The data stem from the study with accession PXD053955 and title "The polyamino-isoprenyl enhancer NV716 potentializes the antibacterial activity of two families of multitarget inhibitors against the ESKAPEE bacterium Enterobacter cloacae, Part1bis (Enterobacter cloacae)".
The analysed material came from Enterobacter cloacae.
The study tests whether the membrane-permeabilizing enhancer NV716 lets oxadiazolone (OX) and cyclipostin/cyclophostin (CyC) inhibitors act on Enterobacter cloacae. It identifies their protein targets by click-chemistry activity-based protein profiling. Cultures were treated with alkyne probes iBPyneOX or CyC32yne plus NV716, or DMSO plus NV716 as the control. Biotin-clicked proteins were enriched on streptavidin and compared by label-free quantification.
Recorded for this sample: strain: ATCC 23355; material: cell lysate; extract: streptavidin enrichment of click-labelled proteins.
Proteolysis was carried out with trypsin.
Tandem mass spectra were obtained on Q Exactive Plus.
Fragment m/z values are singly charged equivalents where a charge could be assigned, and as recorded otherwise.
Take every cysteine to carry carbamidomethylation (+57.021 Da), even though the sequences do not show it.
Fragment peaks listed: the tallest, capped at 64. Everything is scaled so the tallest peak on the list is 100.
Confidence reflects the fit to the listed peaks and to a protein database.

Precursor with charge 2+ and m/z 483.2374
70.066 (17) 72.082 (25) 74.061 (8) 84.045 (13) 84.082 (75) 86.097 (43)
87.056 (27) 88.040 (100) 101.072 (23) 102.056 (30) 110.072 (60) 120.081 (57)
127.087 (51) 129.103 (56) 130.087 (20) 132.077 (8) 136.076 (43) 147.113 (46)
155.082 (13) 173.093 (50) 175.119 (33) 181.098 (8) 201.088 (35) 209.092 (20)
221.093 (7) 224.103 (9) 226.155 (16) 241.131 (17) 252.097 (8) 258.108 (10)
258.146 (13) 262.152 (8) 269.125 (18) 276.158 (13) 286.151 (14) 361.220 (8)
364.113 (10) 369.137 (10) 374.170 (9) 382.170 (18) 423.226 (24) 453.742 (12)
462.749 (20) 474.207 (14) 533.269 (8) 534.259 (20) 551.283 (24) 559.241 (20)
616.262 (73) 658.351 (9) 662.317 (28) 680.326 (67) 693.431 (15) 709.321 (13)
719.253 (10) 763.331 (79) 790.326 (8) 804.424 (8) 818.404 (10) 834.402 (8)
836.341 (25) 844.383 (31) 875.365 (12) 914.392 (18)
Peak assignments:
147.113: y(1)
276.158: y(2)
423.226: y(3)
551.283: y(4)
680.326: y(5)
286.151: b(2)
129.103: y(1)-H2O
130.087: y(1)-NH3
258.146: y(2)-H2O
533.269: y(4)-H2O
534.259: y(4)-NH3
662.317: y(5)-H2O
834.402: y(6)-NH3
269.125: b(2)-NH3
87.056: a(1)
84.045: E-H2O immonium
84.082: K-NH3 immonium
101.072: Q immonium
102.056: E immonium
120.081: F immonium
Proposed sequence: NK(+43.01)EQFEK (85%)
Modifications: carbamylation on K2; Calculated mass: 964.4614 Da; Error: -1.2 ppm; Intensity explained: 36%; Backbone bonds with an ion: 5 of 6; Source protein: DEAD/DEAH box helicase family protein (HWQ14_10605, A0A7H8UE78)